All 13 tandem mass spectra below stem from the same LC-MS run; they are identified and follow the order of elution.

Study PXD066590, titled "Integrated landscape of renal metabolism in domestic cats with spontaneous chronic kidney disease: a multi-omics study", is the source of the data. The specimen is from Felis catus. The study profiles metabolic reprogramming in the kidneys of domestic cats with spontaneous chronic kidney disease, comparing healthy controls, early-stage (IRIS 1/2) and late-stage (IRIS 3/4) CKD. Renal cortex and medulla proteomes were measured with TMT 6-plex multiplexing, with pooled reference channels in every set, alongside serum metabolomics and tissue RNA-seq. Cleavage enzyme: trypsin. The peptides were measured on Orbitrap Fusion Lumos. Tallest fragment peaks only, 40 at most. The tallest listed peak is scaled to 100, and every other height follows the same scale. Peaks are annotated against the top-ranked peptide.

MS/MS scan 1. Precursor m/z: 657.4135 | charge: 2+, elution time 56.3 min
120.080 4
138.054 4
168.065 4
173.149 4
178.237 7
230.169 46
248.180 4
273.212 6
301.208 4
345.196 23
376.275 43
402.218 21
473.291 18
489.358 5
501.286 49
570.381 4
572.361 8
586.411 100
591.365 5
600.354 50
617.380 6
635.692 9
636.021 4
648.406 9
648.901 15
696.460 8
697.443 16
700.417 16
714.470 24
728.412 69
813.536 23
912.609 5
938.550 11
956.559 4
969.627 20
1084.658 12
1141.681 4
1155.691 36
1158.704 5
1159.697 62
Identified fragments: 376.275 y1 +K(tmt), 489.358 y2 +L, 586.411 y3 +P, 714.470 y4 +Q, 813.536 y5 +V, 912.609 y6 +V, 969.627 y7 +G, 345.196 b1 +(tmt)-D, 402.218 b2 +G, 501.286 b3 +V, 600.354 b4 +V, 728.412 b5 +Q, 938.550 b7 +PL, 696.460 y4-H2O, 697.443 y4-NH3, 473.291 a3, 572.361 a4, 700.417 a5, 648.406 parent-H2O^2+, 648.901 parent-NH3^2+, 230.169 cleaved tag
Leading candidate: (tmt)-DGVVQPLK(tmt)
Confidence: very strong
Calculated mass: 1312.8120 Da

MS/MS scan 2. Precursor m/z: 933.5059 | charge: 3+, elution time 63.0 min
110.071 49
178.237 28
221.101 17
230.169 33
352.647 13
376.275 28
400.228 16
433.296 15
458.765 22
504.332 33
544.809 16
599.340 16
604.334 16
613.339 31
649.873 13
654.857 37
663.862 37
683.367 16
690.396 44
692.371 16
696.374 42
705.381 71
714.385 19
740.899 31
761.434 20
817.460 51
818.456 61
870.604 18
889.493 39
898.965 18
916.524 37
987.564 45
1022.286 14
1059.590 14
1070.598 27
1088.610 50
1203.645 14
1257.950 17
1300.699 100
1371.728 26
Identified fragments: 376.275 y1 +K(tmt), 433.296 y2 +G, 504.332 y3 +A, 690.396 y5 +GE, 761.434 y6 +A, 818.456 y7 +G, 889.493 y8 +A, 1059.590 y10 +GL, 1203.645 y12 +SG, 1300.699 y13 +P, 1371.728 y14 +A, 817.460 b7, 916.524 b8 +V, 987.564 b9 +A, 1088.610 b10 +T, 613.339 b11^2+ +H, 663.862 b12^2+ +T, 714.385 b13^2+ +T, 898.965 b18^2+, 1070.598 b10-H2O, 604.334 b11-H2O^2+, 654.857 b12-H2O^2+, 705.381 b13-H2O^2+, 740.899 b14-H2O^2+, 110.071 Imm-H, 230.169 cleaved tag
Leading candidate: (tmt)-LGASTSAVATHTTAPSGGLAGAGEAGK(tmt)
Confidence: very strong
Calculated mass: 2797.4976 Da

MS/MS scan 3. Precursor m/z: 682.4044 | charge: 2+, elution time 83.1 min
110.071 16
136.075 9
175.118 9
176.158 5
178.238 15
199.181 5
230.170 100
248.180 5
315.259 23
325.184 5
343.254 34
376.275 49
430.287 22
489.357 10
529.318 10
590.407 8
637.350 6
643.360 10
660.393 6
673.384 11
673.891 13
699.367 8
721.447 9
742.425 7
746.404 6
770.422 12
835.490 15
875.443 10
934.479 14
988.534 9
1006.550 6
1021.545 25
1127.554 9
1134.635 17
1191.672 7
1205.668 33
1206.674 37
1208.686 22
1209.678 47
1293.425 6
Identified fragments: 376.275 y1 +K(tmt), 489.357 y2 +L, 590.407 y3 +T, 721.447 y4 +M, 835.490 y5 +N, 1021.545 y7 +GE, 343.254 b1 +(tmt)-L, 529.318 b3 +GE, 643.360 b4 +N, 875.443 b6 +MT, 988.534 b7 +L, 315.259 a1, 673.891 parent-NH3^2+, 230.170 cleaved tag
Leading candidate: (tmt)-LGENMTLK(tmt)
Confidence: very strong
Calculated mass: 1362.7947 Da

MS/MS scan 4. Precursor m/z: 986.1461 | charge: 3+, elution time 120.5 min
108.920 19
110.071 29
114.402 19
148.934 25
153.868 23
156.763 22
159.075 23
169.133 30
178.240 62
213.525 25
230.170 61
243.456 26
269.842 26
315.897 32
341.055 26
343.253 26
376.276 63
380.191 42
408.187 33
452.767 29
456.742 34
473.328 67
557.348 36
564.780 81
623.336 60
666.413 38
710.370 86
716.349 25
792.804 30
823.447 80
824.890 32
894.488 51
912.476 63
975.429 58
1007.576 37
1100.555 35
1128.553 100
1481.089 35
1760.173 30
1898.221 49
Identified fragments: 376.276 y1 +K(tmt), 623.336 y3 +C(cam)S, 710.370 y4 +S, 823.447 y5 +L, 894.488 y6 +A, 1007.576 y7 +L, 343.253 b1 +(tmt)-L, 666.413 b4 +VSH, 912.476 b6 +MD, 456.742 b6^2+, 1128.553 b8 +SE, 564.780 b8^2+, 975.429 b16^2+, 1100.555 a8, 159.075 int. SA, 110.071 Imm-H, 230.170 cleaved tag
Leading candidate: (tmt)-LVSHMDSEPFSGC(cam)SADLALSC(cam)SK(tmt)
Confidence: strong
Calculated mass: 2955.4182 Da

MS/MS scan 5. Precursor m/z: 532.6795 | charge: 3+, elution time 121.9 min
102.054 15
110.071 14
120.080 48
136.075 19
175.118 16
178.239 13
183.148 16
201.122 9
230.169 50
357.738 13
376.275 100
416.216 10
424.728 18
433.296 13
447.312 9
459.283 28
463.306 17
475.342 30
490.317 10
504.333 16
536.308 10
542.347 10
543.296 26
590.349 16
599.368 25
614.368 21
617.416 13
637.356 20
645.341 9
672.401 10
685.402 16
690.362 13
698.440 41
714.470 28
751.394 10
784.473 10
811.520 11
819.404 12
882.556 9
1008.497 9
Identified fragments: 376.275 y1 +K(tmt), 504.333 y2 +Q, 617.416 y3 +L, 714.470 y4 +P, 357.738 y4^2+, 599.368 b4, 698.440 b5 +V, 811.520 b6 +L, 882.556 b7 +A, 230.169 cleaved tag
Leading candidate: (tmt)-NVGVVLAPLQK(tmt)
Confidence: very strong
Calculated mass: 1595.0176 Da

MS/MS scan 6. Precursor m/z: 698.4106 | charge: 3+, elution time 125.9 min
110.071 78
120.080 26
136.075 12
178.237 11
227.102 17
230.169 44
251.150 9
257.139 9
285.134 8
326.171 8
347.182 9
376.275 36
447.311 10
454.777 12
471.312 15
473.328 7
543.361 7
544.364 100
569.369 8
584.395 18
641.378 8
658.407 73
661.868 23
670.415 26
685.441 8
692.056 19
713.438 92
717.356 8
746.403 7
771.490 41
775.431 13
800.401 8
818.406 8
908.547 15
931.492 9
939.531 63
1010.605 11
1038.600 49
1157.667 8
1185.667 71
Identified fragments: 376.275 y1 +K(tmt), 447.311 y2 +A, 544.364 y3 +P, 658.407 y4 +N, 771.490 y5 +L, 908.547 y6 +H, 454.777 y6^2+, 471.312 b3 +(tmt)-AGL, 584.395 b4 +L, 713.438 b5 +E, 939.531 b7 +PE, 1038.600 b8 +V, 1185.667 b9 +F, 661.868 b10^2+ +H, 775.431 b12^2+ +LN, 641.378 y4-NH3, 746.403 y11-H2O^2+, 685.441 a5, 1010.605 a8, 1157.667 a9, 227.102 int. EP, 251.150 int. HL, 257.139 int. FH-CO, 285.134 int. FH, 326.171 int. PEV, 110.071 Imm-H, 120.080 Imm-F, 230.169 cleaved tag
Leading candidate: (tmt)-AGLLEPEVFHLNPAK(tmt)
Confidence: very strong
Calculated mass: 2092.2087 Da

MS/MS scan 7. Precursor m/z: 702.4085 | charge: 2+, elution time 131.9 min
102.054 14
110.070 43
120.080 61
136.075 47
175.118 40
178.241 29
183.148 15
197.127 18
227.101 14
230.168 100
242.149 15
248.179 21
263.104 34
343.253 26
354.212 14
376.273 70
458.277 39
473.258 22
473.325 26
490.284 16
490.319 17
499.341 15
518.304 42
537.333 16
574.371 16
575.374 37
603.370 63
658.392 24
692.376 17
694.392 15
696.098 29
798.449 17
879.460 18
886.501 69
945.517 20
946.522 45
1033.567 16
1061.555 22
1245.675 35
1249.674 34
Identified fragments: 175.118 y1 +R, 518.304 y4 +FPV, 946.522 y8, 1061.555 y9 +D, 343.253 b1 +(tmt)-L, 458.277 b2 +D, 658.392 b4 +TV, 886.501 b6 +VE, 1033.567 b7 +F, 354.212 y3-NH3, 102.054 Imm-E, 120.080 Imm-F, 230.168 cleaved tag
Leading candidate: (tmt)-LDTVVEFPVR
Confidence: very strong
Calculated mass: 1402.8023 Da

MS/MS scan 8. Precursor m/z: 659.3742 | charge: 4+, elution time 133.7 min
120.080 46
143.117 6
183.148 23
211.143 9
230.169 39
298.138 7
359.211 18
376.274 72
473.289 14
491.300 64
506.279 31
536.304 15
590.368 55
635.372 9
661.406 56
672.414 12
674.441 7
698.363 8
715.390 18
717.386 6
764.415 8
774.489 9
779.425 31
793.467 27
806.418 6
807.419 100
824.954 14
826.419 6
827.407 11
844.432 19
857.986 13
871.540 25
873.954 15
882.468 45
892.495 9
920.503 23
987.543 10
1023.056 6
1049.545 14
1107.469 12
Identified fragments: 376.274 y1 +K(tmt), 491.300 y2 +D, 590.368 y3 +V, 661.406 y4 +A, 774.489 y5 +L, 871.540 y6 +P, 672.414 y8^2+ +K(tmt)D, 793.467 y10^2+ +NQ, 857.986 y11^2+ +E, 359.211 b1 +(tmt)-E, 506.279 b2 +F, 807.419 b5 +PGF, 920.503 b6 +L, 1049.545 b7 +E, 824.954 b10^2+ +NQK(tmt), 882.468 b11^2+ +D, 987.543 b13^2+ +PL, 1023.056 b14^2+ +A, 473.289 y2-H2O, 873.954 b11-NH3^2+, 779.425 a5, 183.148 int. PL-CO, 211.143 int. PL, 715.390 int. NQK(tmt)D, 120.080 Imm-F, 230.169 cleaved tag
Leading candidate: (tmt)-EFPGFLENQK(tmt)DPLAVDK(tmt)
Confidence: very strong
Calculated mass: 2633.4673 Da

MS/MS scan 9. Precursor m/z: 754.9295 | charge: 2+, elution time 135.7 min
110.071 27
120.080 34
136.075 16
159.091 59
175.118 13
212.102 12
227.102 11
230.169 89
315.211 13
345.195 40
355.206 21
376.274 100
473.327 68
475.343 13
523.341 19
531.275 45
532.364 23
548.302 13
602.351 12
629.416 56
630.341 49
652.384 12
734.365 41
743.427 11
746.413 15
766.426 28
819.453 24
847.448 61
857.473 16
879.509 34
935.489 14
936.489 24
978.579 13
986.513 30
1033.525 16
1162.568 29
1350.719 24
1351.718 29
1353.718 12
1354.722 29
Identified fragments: 376.274 y1 +K(tmt), 523.341 y2 +F, 652.384 y3 +E, 766.426 y4 +N, 879.509 y5 +L, 978.579 y6 +V, 345.195 b1 +(tmt)-D, 531.275 b2 +W, 630.341 b3 +V, 743.427 b4 +L, 857.473 b5 +N, 986.513 b6 +E, 602.351 a3, 746.413 parent-NH3^2+, 120.080 Imm-F, 159.091 Imm-W, 230.169 cleaved tag
Leading candidate: (tmt)-DWVLNEFK(tmt)
Confidence: very strong
Calculated mass: 1507.8441 Da
Another precursor seems to contribute: (tmt)-GFNEGLWEIENNPGVK(tmt), charge 3, m/z 754.40; its peaks: 475.343 y2, 532.364 y3, 548.302 b3, 629.416 y4, 734.365 b5, 847.448 b6, 1033.525 b7, 1162.568 b8

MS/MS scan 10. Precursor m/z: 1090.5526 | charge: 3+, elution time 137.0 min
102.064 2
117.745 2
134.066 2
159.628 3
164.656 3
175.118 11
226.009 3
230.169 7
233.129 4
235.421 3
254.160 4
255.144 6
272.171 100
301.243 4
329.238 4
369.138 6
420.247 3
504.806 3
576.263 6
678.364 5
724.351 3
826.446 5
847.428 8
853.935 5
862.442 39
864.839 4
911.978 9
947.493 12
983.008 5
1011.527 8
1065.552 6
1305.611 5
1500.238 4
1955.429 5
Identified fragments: 175.118 y1 +R, 272.171 y2 +P, 847.428 y7, 1305.611 y11, 724.351 y13^2+ +AA, 329.238 b1 +(tmt)-V, 678.364 b4 +YAD, 862.442 b13^2+, 911.978 b14^2+ +V, 947.493 b15^2+ +A, 983.008 b16^2+ +A, 1011.527 b17^2+ +G, 254.160 y2-H2O, 255.144 y2-NH3, 1065.552 b7-NH3, 853.935 b13-NH3^2+, 301.243 a1, 576.263 int. PYLSD, 230.169 cleaved tag
Leading candidate: (tmt)-VYADRFTPLTNTDVAAGLC(cam)QPYLSDPR
Confidence: strong
Calculated mass: 3268.6390 Da

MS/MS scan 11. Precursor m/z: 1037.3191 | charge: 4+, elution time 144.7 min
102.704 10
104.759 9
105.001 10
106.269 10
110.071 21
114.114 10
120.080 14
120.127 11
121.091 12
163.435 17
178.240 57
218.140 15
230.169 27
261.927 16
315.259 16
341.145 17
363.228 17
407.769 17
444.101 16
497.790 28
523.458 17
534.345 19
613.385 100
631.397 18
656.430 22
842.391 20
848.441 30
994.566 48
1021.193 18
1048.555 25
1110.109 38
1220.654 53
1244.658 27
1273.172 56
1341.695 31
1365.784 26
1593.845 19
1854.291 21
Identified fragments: 994.566 y9, 497.790 y9^2+, 1220.654 y11 +PE, 1593.845 y14 +YPI, 1110.109 y19^2+, 1244.658 y22^2+ +PGD, 1273.172 y23^2+ +G, 1341.695 y24^2+ +H, 613.385 b4, 1365.784 b11, 341.145 int. PEN, 110.071 Imm-H, 230.169 cleaved tag
Leading candidate: (ac)-AAAK(tmt)PENLSLVVHGPGDLRLENYPIPEPGPNEVLLR
Confidence: strong
Calculated mass: 4145.2476 Da

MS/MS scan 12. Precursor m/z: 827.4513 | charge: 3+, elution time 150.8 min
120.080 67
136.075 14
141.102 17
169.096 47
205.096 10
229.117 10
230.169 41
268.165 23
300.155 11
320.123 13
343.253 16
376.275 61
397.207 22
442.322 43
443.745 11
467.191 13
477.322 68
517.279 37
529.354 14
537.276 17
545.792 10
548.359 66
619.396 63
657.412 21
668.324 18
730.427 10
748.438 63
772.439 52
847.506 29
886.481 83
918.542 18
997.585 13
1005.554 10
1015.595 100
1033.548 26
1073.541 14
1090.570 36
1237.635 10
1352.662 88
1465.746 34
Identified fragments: 376.275 y1 +K(tmt), 477.322 y2 +T, 548.359 y3 +A, 619.396 y4 +A, 748.438 y5 +E, 847.506 y6 +V, 918.542 y7 +A, 1015.595 y8 +P, 343.253 b1 +(tmt)-L, 442.322 b2 +V, 529.354 b3 +S, 657.412 b4 +Q, 772.439 b5 +D, 886.481 b6 +N, 1033.548 b7 +F, 1090.570 b8 +G, 1237.635 b9 +F, 1352.662 b10 +D, 1465.746 b11 +L, 730.427 y5-H2O, 997.585 y8-H2O, 1073.541 b8-NH3, 1005.554 a7, 141.102 int. PA-CO, 169.096 int. PA, 205.096 int. FG, 229.117 int. DL, 268.165 int. PAV, 300.155 int. AVE, 320.123 int. GFD, 397.207 int. DLPA, 467.191 int. FGFD, 120.080 Imm-F, 230.169 cleaved tag
Leading candidate: (tmt)-LVSQDNFGFDLPAVEAATK(tmt)
Confidence: very strong
Calculated mass: 2479.3364 Da

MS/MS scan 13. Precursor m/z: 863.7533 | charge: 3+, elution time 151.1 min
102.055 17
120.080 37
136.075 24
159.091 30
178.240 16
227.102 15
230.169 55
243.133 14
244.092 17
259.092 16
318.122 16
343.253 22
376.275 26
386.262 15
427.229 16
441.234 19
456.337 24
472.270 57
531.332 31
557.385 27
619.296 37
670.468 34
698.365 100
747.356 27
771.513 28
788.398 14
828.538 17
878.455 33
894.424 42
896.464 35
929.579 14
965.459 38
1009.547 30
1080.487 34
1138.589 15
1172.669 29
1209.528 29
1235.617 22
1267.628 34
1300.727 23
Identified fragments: 619.296 y5, 747.356 y6 +Q, 894.424 y7 +F, 965.459 y8 +A, 1080.487 y9 +D, 1209.528 y10 +E, 472.270 b2 +(tmt)-NQ, 698.365 b4 +PE, 896.464 b6 +PT, 1009.547 b7 +I, 1138.589 b8 +E, 1267.628 b9 +E, 318.122 y2-NH3, 878.455 b6-H2O, 227.102 int. PE, 243.133 int. IE, 259.092 int. EE, 441.234 int. EPTI, 102.055 Imm-E, 120.080 Imm-F, 230.169 cleaved tag
Leading candidate: (tmt)-NQPEPTIEEIEDAFQGNLC(cam)R
Confidence: very strong
Calculated mass: 2588.2380 Da